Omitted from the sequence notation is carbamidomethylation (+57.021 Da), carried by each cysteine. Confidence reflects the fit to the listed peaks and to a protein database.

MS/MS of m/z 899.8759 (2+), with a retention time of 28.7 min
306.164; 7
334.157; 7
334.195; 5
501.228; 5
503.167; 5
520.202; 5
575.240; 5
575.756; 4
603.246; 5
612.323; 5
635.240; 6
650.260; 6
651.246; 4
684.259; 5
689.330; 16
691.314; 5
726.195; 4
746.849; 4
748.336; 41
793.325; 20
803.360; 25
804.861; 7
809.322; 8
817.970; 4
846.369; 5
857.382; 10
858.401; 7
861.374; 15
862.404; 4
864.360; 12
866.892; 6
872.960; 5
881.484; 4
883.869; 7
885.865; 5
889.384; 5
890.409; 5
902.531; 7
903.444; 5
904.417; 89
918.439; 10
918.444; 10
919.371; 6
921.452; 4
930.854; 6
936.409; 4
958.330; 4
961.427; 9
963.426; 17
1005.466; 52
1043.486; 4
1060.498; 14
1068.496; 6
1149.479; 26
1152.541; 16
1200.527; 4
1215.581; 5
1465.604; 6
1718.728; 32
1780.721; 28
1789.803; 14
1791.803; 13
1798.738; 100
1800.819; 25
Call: FWNSDGEVAGACGN(+0.98)GTR, low
Observed mass: 1797.737 Da
Fragment annotation:
306.164  a2
334.157  b2
650.260  b5
793.325  y8
864.360  y9
963.426  y10
1149.479  y12
1465.604  y15
1798.738  prec

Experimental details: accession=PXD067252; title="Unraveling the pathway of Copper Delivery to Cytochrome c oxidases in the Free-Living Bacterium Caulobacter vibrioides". Biological source: Caulobacter vibrioides NA1000. Digestion enzyme: trypsin. Data were collected on timsTOF Pro.